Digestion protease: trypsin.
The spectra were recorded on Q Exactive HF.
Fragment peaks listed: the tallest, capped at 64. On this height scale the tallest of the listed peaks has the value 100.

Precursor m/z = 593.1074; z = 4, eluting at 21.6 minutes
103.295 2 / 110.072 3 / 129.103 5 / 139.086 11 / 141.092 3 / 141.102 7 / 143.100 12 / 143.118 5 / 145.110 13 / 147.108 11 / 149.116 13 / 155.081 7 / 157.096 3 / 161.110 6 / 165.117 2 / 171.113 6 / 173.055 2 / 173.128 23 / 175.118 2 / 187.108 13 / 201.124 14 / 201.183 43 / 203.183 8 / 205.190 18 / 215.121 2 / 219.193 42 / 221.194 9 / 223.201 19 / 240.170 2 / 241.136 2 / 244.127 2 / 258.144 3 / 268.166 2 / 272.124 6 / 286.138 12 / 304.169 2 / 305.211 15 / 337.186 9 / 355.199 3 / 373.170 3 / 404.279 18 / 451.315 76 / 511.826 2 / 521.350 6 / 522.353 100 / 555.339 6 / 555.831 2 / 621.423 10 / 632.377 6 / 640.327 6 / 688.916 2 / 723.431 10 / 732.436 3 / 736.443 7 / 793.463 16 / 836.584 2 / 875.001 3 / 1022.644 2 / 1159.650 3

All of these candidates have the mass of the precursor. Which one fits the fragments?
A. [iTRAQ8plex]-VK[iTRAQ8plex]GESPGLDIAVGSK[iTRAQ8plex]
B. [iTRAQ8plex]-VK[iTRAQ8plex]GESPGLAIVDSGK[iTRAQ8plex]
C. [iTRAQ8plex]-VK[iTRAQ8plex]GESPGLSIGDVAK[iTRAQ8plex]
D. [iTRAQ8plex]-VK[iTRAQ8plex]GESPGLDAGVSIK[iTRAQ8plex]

Pick C, [iTRAQ8plex]-VK[iTRAQ8plex]GESPGLSIGDVAK[iTRAQ8plex]. Matches (b and y ions) = 8 for A, 8 for B, 14 for C and 8 for D.

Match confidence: 99%
Fragment matches: int. GL-CO = 143.12; int. PG = 155.08; int. GL = 171.11; int. GD = 173.06; int. LS-CO = 173.13; int. LS = 201.12; int. GLS = 258.14; int. PGL = 268.17; int. GDV = 272.12; int. IGD = 286.14; intact tag = 305.21; int. SIGD = 373.17; b1 = 404.28; y1 = 451.32; b4++ = 511.83; y2 = 522.35; b5++ = 555.34; y3 = 621.42; b7++ = 632.38; b8++ = 688.92; b9-H2O++ = 723.43; b9++ = 732.44; y4 = 736.44; y5 = 793.46; b2 = 836.58; b12++ = 875.00; b4 = 1022.64